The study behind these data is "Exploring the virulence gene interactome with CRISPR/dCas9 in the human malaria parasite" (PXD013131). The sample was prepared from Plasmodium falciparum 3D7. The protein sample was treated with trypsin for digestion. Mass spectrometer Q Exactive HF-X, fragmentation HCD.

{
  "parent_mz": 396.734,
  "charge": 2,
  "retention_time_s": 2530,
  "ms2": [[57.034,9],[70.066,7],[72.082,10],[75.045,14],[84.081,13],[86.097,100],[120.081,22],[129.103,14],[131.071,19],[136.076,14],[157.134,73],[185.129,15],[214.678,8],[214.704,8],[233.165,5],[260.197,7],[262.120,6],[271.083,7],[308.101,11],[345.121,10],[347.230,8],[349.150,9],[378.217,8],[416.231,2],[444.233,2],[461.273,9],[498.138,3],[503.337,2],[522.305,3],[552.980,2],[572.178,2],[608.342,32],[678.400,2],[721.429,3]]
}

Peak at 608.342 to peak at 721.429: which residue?
The peaks are 113.087 apart, matching leucine or isoleucine (L/I) with residue mass 113.084.

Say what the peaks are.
{"y2 +LK": 260.197, "y3 +S": 347.230, "y4 +N": 461.273, "y5 +F": 608.342, "y6 +L": 721.429, "b2 +AL": 185.129, "y1-H2O": 129.103, "a2": 157.134, "int FN": 262.120, "int FNS": 349.150, "immonium K-NH3": 84.081, "immonium L/I": 86.097, "immonium F": 120.081}

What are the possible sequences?
* ALFNSLK | 0.99

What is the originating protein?
Nucleolar protein 56 (PF3D7_1118500, Q8III3), residues 336 to 342.